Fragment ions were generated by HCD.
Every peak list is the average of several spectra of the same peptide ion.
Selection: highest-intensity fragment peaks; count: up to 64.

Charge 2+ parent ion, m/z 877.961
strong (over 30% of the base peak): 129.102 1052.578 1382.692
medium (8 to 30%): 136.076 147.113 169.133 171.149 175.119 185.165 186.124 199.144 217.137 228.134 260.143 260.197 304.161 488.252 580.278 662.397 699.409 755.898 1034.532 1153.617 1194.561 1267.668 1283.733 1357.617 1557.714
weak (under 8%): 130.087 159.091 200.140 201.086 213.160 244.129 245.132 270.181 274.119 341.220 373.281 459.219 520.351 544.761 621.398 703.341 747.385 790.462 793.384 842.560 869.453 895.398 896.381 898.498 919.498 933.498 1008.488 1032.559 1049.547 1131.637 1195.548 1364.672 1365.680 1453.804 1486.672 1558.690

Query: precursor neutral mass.
1753.907 Da [(m/z − 1.00728) × 2].

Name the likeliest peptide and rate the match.
LMKN[+0.9840]NTPGNYTFILK
How sure: 98%

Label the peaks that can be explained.
* 129.102 = y1-H2O
* 130.087 = y1-NH3
* 136.076 = imm Y
* 147.113 = y1
* 217.137 = a2
* 245.132 = b2
* 260.197 = y2
* 373.281 = y3
* 459.219 = internal KN[+0.9840]NT
* 488.252 = b4
* 520.351 = y4
* 621.398 = y5
* 703.341 = b6
* 747.385 = y13-NH3++
* 755.898 = y13++
* 869.453 = precursor-NH3++
* 898.498 = y7
* 1052.578 = y9
* 1153.617 = y10
* 1267.668 = y11
* 1365.680 = y12-NH3

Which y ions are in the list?
y1, y2, y3, y4, y5, y7, y9, y10, y11 and y13.

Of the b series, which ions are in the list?
b2, b4 and b6.

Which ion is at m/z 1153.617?
The ion y10 accounts for m/z 1153.617: the last 10 residues (TPGNYTFILK), charge 1+.